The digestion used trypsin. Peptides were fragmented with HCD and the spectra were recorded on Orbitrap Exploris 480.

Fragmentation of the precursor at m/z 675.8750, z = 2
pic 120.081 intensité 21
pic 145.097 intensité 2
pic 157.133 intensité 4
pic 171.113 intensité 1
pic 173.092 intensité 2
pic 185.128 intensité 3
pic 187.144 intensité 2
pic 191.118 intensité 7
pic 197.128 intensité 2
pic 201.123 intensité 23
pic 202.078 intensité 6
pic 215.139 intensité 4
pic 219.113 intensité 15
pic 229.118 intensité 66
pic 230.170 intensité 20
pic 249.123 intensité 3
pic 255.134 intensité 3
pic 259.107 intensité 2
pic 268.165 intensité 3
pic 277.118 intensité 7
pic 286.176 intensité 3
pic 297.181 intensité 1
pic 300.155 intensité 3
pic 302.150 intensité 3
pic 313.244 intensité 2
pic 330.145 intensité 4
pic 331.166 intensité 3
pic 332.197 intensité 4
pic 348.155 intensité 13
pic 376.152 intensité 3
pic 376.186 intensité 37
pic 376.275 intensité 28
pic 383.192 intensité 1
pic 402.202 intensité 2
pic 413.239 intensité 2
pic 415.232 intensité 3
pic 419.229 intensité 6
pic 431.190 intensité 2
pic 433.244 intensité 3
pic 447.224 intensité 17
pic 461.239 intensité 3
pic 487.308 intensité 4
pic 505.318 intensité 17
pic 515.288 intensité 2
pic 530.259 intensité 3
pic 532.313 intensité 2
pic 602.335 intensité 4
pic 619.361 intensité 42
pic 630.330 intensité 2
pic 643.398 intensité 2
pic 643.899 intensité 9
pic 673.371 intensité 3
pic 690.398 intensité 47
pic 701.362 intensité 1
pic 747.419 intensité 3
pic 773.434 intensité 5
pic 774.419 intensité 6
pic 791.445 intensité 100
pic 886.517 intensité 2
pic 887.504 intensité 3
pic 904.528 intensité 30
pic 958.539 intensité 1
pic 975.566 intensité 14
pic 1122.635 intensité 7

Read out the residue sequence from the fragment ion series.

A neutral mass of 1349.735 Da follows from the precursor at m/z 675.8750 with charge 2+.

Take water plus a proton (19.018) as the start and read the y series from the C-terminus:
y1 376.275: +357.257 = K(+229.16)
y2 505.318: +129.043 = E
y3 619.361: +114.043 = N
y4 690.398: +71.037 = A
y5 791.445: +101.047 = T
y6 904.528: +113.083 = L/I
y7 975.566: +71.038 = A
y8 1122.635: +147.069 = F
The gap from the last y ion to the whole peptide (MH+) is 228.11, which corresponds to possibly D + L/I, or E + V, or M + P

Reading from the N-terminal end, the b series starts at a proton (1.007):
b2 229.118: +228.111 = possibly D + L/I, or E + V, or M + P
b3 376.186: +147.068 = F
b4 447.224: +71.038 = A

Partial sequence: [228.111 Da]FALTANEK[TMT6plex]. Each L may be isoleucine.

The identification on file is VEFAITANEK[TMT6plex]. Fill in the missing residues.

228.111 = VE (calculated 228.111)
The whole peptide comes to 1349.739 Da, against 1349.735 measured.

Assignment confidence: high
Fragment assignments: y5 = 791.445; b2 = 229.118; y4 = 690.398; y3 = 619.361; b3 = 376.186; y6 = 904.528; y1 = 376.275; a2 = 201.123; imm. F = 120.081; intact tag = 230.170; y2 = 505.318; b4 = 447.224; int. FA = 219.113; y7 = 975.566; int. EFA = 348.155; int. FA-CO = 191.118; int. EF = 277.118; y8 = 1122.635; a4 = 419.229; y5-NH3 = 774.419; y5-H2O = 773.434; int. FAI = 332.197; y3-NH3 = 602.335; y2-H2O = 487.308; int. EFA-H2O = 330.145; int. IT = 215.139; int. AI-CO = 157.133; int. AIT-H2O = 268.165; int. AI = 185.128; int. EF-CO = 249.123; int. FAIT = 433.244; int. EFAI = 461.239; y4-NH3 = 673.371; int. AIT = 286.176; y6-NH3 = 887.504; y6-H2O = 886.517; int. TA-CO = 145.097; int. TA = 173.092; int. EF-H2O = 259.107; int. IT-H2O = 197.128; int. IT-CO = 187.144; y7-NH3 = 958.539